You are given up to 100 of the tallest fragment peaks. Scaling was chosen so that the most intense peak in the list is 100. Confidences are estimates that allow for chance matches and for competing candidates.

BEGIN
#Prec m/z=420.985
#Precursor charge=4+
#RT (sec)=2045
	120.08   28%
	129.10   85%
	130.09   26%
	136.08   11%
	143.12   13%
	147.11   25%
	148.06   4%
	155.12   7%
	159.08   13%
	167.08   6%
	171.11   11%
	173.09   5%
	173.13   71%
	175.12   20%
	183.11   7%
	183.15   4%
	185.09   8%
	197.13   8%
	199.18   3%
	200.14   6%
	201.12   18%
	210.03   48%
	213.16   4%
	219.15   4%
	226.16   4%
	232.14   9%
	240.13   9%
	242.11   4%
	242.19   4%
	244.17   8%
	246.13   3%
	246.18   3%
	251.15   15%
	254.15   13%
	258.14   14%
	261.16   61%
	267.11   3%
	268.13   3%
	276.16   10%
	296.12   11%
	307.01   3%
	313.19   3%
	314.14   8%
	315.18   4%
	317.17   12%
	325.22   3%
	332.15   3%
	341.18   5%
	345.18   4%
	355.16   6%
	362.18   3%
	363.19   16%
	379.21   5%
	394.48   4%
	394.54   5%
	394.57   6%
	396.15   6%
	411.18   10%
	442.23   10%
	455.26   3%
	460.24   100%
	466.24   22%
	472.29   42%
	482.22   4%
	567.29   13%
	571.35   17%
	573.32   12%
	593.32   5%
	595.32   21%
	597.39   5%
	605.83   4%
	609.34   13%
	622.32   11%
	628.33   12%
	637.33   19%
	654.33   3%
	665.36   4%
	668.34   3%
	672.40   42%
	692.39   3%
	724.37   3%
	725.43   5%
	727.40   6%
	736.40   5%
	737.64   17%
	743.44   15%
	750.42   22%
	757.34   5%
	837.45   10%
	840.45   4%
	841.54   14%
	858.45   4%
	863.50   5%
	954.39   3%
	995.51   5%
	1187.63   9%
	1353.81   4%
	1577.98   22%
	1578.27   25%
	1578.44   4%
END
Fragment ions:
147.11  y1
276.16  y2
363.19  y3
460.24  y4
573.32  y5
159.08  b2
858.45  b8
995.51  b9
129.10  y1-18
130.09  y1-17
258.14  y2-18
345.18  y3-18
173.09  y3-18(2+)
442.23  y4-18
242.11  b3-18
341.18  b4-18
840.45  b8-18
296.12  internal PSE-18
314.14  internal PSE
396.15  internal EEH
Proposed peptide: SATVLKEEHIIPSEK [secure]
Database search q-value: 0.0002
Precursor neutral mass: 1679.911 Da
Order not fixed by the main ion series: S1-A2, T3-E8

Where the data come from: Sample from Schistosoma mansoni. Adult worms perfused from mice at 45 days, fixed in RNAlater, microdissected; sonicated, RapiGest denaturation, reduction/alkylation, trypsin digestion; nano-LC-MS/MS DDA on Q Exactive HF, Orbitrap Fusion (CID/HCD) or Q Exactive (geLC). Sample details: material: esophageal fragment; time: adult, 45 days after mouse infection. Digest: trypsin.